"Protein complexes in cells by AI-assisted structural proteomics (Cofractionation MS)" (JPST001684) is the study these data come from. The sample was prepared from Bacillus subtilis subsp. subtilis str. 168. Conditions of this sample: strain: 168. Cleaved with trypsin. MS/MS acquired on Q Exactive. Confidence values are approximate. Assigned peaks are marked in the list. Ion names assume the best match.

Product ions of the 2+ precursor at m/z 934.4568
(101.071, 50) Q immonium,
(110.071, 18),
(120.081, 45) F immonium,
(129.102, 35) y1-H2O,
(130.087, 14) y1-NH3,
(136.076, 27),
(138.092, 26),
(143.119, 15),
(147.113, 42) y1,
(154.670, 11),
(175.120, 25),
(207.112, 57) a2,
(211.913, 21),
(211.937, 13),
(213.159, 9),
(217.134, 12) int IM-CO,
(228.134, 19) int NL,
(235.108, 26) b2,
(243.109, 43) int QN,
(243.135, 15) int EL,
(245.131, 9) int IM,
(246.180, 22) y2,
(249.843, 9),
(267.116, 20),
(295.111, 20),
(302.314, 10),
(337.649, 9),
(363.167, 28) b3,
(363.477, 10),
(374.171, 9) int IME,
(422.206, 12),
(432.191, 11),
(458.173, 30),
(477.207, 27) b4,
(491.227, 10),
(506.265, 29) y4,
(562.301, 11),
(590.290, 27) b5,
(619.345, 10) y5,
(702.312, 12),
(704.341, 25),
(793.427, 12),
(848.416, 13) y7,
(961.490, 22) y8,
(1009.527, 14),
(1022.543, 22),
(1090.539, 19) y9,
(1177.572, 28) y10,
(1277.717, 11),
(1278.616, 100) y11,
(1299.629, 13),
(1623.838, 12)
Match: SFQNLTSELNDIMEVK (99%)
Mods: none | Molecular formula: C80H130N20O29S | Theoretical neutral mass: 1866.9033 Da | Explained intensity: 62% | Backbone bonds with an ion: 12 of 15 | Species: Bacillus subtilis